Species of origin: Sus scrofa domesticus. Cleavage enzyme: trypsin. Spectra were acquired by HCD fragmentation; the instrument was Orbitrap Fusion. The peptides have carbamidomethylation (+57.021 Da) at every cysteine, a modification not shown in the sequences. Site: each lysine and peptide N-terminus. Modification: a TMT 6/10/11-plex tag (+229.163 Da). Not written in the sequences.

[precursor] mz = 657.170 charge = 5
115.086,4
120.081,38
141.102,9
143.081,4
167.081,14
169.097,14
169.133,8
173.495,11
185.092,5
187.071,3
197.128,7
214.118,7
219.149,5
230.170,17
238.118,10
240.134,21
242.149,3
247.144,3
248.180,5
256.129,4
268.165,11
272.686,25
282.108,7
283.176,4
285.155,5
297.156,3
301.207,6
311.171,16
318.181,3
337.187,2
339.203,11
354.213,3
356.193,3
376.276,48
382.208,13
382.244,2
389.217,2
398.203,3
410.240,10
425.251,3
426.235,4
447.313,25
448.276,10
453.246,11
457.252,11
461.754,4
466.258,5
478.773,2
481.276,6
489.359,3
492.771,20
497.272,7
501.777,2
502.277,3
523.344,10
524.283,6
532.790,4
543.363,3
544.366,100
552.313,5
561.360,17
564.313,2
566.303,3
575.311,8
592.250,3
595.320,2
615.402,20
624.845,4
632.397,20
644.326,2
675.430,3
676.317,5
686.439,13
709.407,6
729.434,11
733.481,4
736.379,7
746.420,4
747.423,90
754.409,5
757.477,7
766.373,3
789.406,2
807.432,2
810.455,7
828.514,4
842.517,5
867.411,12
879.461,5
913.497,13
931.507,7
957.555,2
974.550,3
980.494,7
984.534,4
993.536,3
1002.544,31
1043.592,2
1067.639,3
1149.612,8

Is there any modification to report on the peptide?
No, there is none to report.

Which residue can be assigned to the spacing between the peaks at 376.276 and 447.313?
The residue mass of alanine (A) is 71.037, which matches the gap of 71.037.

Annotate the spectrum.
376.276 -> y1 +K; 447.313 -> y2 +A; 544.366 -> y3 +P; 272.686 -> y3(2+); 615.402 -> y4 +A; 686.439 -> y5 +A; 757.477 -> y6 +A; 828.514 -> y7 +A; 1067.639 -> y10 +PAA; 301.207 -> b1 +A; 448.276 -> b2 +F; 561.360 -> b3 +L; 632.397 -> b4 +A; 747.423 -> b5 +D; 931.507 -> b7 +PS; 1002.544 -> b8 +A; 1149.612 -> b9 +F; 913.497 -> b7-H2O; 984.534 -> b8-H2O; 974.550 -> a8; 115.086 -> AA-CO internal; 141.102 -> AP-CO internal; 143.081 -> AA internal; 167.081 -> PS-H2O internal; 169.097 -> AP internal; 169.133 -> PV-CO internal; 185.092 -> PS internal; 187.071 -> AD internal; 197.128 -> PV internal; 214.118 -> AAA internal; 219.149 -> FV-CO internal; 238.118 -> PSA-H2O internal; 240.134 -> AAP internal; 242.149 -> VAA internal; 247.144 -> FV internal; 256.129 -> PSA internal; 268.165 -> APV internal; 285.155 -> AAAA internal; 311.171 -> AAAP internal; 318.181 -> AFV internal; 339.203 -> AAPV internal; 382.208 -> PAAAA internal; 389.217 -> AFVA internal; 410.240 -> PVAAA internal; 453.246 -> PAAAAA internal; 120.081 -> immonium F; 230.170 -> tag ion

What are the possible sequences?
AFLADPSAFVAAAPVAAATTAAPAAAAAAPAK
Certainty: 99%
Probable co-eluting peptide: LSVEALNSLTGEFK/3 at m/z 656.05, with 523.344 -> y2; 709.407 -> y4; 729.434 -> b5; 810.455 -> y5; 842.517 -> b6; 1043.592 -> b8